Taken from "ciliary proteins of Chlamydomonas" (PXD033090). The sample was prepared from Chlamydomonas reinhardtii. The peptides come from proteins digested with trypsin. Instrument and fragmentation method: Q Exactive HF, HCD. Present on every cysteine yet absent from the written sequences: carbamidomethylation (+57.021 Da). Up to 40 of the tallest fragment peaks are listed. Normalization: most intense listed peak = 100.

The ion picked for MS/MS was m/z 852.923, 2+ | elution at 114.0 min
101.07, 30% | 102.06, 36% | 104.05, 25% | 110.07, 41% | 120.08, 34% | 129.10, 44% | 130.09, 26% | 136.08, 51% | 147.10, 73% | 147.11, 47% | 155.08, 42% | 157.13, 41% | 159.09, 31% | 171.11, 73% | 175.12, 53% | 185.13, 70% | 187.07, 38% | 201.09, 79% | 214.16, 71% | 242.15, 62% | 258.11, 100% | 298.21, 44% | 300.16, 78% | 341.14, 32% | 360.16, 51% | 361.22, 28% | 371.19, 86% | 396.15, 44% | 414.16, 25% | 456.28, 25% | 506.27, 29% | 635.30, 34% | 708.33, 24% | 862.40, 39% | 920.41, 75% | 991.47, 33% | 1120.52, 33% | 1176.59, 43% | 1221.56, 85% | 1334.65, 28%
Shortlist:
1. LGEALTEQEVEDMIK [firm]
Modified residues: none
Theoretical neutral mass: 1703.8288 Da
Share of listed intensity explained: 44%
Bonds covered: 9 of 14
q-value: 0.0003
From protein: EF-hand domain-containing protein (CHLRE_03g178350v5, A0A2K3DXK0)
Position in protein: 121-135
Protein's organism: Chlamydomonas reinhardtii
Termini: one end was not made by the enzyme
Order not fixed by the main ion series: L1-G2, Q8-V10, D12-I14
Marked peaks:
258.11  int(GEA)
371.19  b(4)
1221.56  y(10)
300.16  b(3)
171.11  b(2)
360.16  int(DMI)
147.11  y(1)
129.10  y(1)-18
102.06  imm. E
635.30  y(5)
991.47  y(8)
1120.52  y(9)
101.07  imm. Q
506.27  y(4)
1334.65  y(11)
130.09  y(1)-17
104.05  imm. M